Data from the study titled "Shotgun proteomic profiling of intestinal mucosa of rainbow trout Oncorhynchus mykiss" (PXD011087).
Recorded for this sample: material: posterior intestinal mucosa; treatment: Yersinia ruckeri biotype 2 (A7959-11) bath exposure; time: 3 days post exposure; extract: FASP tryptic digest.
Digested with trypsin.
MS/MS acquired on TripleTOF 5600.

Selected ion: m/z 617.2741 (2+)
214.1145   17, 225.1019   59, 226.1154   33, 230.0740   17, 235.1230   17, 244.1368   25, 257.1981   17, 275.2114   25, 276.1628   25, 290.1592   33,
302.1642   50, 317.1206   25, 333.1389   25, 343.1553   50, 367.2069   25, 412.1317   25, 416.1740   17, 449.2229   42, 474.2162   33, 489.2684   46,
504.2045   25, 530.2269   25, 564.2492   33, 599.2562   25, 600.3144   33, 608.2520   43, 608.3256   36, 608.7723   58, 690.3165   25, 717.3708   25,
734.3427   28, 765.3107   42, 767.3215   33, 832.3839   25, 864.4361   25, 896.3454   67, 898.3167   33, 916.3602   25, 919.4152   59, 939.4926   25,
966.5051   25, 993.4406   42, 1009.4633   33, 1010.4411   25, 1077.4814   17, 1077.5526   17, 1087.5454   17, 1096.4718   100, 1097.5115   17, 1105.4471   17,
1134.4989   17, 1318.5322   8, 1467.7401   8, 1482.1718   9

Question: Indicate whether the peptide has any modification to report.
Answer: No, none to report.

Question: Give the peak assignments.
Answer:
m/z 1096.4718: y10
m/z 896.3454: y8
m/z 225.1019: b2
m/z 765.3107: y7
m/z 449.2229: y4
m/z 564.2492: y5
m/z 767.3215: b7-18
m/z 1009.4633: y9
m/z 916.3602: b8

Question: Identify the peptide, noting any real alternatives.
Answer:
1. HSLMSNDMGNK (99%)

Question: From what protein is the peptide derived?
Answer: Delta-aminolevulinic acid dehydratase (alad, A0A8C7WD22), residues 194 to 204 (other genes whose proteins hold it: 1).

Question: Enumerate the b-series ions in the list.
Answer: b2 and b8.

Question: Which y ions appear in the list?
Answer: y4, y5, y7, y8, y9 and y10.

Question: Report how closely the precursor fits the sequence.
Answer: +4.7 ppm, based on a calculated m/z of 617.2712.